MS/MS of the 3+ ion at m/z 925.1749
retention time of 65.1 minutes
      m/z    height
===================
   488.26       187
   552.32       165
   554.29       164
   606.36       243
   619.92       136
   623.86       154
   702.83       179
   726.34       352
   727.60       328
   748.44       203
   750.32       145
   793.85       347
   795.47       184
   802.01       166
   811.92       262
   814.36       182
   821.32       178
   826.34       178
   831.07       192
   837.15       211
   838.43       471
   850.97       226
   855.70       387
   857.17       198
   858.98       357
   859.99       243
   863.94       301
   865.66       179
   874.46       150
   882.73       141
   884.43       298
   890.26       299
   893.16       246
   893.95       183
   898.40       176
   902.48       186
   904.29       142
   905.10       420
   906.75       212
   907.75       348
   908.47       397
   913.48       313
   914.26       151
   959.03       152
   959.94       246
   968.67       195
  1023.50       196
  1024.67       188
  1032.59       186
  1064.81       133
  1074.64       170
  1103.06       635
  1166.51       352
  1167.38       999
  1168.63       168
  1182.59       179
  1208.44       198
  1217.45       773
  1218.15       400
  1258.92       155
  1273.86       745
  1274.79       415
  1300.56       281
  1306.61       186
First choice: NLLTGAGTETVYRADDKLEPIILDR
Certainty: very high
Calculated mass: 2772.4658 Da
Precursor mass error: +13.4 ppm
Intensity explained: 33%
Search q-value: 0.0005
Measured neutral mass: 2772.503 Da
What each peak is: 726.34 y6 | 855.70 y7 +E | 968.67 y8 +L | 858.98 y14++ | 908.47 y15++ +V | 959.03 y16++ +T | 1023.50 y17++ +E | 1103.06 y19++ +GT | 1166.51 y21++ +GA | 1217.45 y22++ +T | 811.92 y22+++ | 1273.86 y23++ +L | 959.94 b18++ | 1300.56 b24++ | 552.32 b6-H2O | 606.36 y10++ or y15+++

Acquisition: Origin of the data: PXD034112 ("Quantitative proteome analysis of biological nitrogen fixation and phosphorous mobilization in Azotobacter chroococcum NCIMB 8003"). Proteolysis was carried out with trypsin. Peptides were fragmented with CID and the spectra were recorded on Orbitrap Fusion. The fragment scans are low resolution (about ±0.5 m/z).